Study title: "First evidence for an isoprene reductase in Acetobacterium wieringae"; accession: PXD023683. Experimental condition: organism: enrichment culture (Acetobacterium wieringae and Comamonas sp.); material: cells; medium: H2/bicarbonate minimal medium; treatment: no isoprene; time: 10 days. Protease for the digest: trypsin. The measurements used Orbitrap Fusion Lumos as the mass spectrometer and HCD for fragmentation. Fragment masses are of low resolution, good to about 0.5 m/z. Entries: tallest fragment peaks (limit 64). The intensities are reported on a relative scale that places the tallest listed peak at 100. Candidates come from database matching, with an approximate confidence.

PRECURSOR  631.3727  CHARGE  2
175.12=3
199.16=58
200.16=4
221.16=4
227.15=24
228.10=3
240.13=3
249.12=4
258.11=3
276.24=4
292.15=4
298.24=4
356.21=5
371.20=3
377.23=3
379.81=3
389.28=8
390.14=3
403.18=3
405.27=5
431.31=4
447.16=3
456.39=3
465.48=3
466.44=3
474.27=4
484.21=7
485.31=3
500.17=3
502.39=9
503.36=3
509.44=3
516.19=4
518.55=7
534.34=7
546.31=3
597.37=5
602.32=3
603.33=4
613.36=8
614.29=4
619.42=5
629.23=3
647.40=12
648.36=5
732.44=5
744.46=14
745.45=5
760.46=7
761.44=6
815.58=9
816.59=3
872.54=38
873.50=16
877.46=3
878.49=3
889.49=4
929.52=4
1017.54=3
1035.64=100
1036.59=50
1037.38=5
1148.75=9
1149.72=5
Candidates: {"IIYGALELIEK": "confident"}
PTMs: none; Intensity explained: 65%; Observed mass: 1260.731 Da
Ions assigned:
a2 199.16
b2 227.15
y2-H2O 258.11
y2 276.24
y3-H2O 371.20
y3 389.28
y4 502.39
y4 13C 503.36
a7 732.44
y6 744.46
y6 13C 745.45
b7 760.46
y7 815.58
y7 13C 816.59
y8 872.54
y9-H2O 1017.54
y9 1035.64
y9 13C 1036.59
y10 1148.75
y10 13C 1149.72